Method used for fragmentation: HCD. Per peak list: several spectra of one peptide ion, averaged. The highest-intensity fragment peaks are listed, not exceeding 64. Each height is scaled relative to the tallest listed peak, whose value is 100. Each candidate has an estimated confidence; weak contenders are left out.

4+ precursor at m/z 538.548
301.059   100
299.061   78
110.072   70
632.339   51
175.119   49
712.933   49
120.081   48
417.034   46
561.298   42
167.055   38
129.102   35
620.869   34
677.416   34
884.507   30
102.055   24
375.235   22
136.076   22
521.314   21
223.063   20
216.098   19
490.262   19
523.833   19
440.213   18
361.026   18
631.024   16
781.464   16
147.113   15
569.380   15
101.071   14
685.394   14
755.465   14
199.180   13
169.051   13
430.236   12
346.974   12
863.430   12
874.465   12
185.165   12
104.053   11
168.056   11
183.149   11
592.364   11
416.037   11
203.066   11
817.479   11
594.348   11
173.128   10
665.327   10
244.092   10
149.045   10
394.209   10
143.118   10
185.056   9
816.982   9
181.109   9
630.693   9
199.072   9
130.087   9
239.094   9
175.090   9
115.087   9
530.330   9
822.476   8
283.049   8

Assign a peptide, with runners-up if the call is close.
1. NEQFAHALGHALHRPAILR - confident, 99%

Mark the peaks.
Imm-Q (101.071), Imm-E (102.055), Imm-H (110.072), Imm-F (120.081), y1 (175.119), a2 (216.098), b2 (244.092), y14+++ (521.314), y9++ (523.833), y5 (569.380), y10++ (592.364), y11++ (620.869), y12++ (677.416), y13++ (712.933), y14++ (781.464), y15++ (816.982), y15++ isotope (817.479)

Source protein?
Epimerase family protein YfcH (yfcH, P77775), residues 230 to 248.